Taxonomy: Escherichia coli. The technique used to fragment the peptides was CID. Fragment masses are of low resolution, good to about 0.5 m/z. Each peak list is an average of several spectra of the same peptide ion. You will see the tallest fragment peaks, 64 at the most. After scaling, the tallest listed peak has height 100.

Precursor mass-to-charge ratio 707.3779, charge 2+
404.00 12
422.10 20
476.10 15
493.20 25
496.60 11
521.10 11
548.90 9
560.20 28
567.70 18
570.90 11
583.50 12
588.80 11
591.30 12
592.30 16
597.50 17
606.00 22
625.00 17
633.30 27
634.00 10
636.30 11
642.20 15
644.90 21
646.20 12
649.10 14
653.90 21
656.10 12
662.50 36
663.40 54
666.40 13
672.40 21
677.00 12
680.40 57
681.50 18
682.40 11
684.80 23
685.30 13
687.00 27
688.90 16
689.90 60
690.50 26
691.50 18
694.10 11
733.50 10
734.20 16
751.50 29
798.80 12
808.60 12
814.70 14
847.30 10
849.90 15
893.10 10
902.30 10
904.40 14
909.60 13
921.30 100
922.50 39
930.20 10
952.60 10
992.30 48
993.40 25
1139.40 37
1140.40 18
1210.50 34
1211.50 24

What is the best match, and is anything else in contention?
#1 VHSAATIAGIAFANA - 0.99

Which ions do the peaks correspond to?
404.00: y4-H2O; 422.10: y4; 476.10: y5-NH3; 493.20: y5; 663.40: y7; 680.40: b7; 681.50: b7 isotope; 734.20: y8; 751.50: b8; 847.30: y9; 921.30: b10; 992.30: b11; 993.40: b11 isotope; 1139.40: b12; 1140.40: b12 isotope; 1210.50: b13; 1211.50: b13 isotope